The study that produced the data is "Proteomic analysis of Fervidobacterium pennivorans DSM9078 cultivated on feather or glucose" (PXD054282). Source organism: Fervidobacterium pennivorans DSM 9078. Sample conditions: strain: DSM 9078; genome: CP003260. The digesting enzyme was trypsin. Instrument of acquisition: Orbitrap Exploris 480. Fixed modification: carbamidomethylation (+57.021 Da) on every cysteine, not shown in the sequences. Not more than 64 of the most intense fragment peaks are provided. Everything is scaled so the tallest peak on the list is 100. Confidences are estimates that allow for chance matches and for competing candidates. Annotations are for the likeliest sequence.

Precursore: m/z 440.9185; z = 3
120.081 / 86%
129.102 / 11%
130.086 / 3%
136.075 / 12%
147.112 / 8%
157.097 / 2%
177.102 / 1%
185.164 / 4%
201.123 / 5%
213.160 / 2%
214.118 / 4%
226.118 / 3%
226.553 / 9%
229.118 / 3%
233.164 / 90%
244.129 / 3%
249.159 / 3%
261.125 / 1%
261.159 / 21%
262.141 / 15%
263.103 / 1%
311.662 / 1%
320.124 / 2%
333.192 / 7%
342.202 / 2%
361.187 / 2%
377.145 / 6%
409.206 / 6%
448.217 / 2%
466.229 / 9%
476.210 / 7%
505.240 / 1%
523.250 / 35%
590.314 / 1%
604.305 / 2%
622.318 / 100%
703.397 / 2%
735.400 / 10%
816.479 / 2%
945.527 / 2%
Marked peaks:
- immonium Y, 136.08
- y1-H2O+, 129.10
- y1+, 147.11
- y1-NH3+, 130.09
- a2+, 249.16
- y7+, 816.48
- y6+, 703.40
- y8+, 945.53
- y5+, 590.31
Candidate peptides:
1. YLVELIEKGEK (confidence 90%)
Modified residues: none
Elemental formula: C61H101N13O19
Calculated monoisotopic mass: 1319.7337 Da
Mass error: +0.0 ppm
Backbone bonds with an ion: 5 of 10
From protein: Teichoic acid biosynthesis protein (Ferpe_2051, H9UF04)
Species: Fervidobacterium pennivorans
Precursor neutral mass: 1319.734 Da
Order not fixed by the main ion series: Y1-V3, E7-E10
Probably mixed in: FIVGGFDK [z=2] - b2+ 261.16, y2+ 262.14, y3+ 409.21, y4+ 466.23, y5+ 523.25, y6+ 622.32, y7+ 735.40